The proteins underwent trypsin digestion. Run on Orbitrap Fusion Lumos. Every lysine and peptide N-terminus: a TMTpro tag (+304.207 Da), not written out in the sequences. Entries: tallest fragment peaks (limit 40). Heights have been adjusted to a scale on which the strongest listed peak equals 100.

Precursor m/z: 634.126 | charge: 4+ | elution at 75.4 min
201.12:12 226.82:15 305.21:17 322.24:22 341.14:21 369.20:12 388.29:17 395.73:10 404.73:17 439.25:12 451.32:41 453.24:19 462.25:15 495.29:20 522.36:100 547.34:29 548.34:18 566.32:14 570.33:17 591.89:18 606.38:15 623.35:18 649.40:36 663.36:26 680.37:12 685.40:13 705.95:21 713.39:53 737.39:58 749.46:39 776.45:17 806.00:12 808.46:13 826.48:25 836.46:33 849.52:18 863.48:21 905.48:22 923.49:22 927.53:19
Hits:
1. W[+3.9949]QGGVSLSLDKDIAK 90%
PTMs: oxidation to kynurenine on W1; Molecular formula: C95[13C]21H192N22[15N]6O33; Theoretical neutral mass: 2532.4733 Da; Bonds covered: 12 of 14; Protein match: Uncharacterized protein (Bd2005, Q6MLK3); Position in protein: 214-228; Taxon: Bdellovibrio bacteriovorus; Order not shown by the fragments: K11-I13
Interpreted peaks: 522.36 y2; 737.39 b4; 451.32 y1; 749.46 y8²⁺; 649.40 y6²⁺; 836.46 b5; 663.36 int(DKD); 905.48 b6-H2O; 923.49 b6; 705.95 y7²⁺; 495.29 b1; 548.34 int(DK); 591.89 y5²⁺; 623.35 b2; 849.52 y10²⁺; 305.21 cleaved tag; 776.45 int(LDKD); 808.46 a5; 680.37 b3; 201.12 int(SL); 806.00 y9²⁺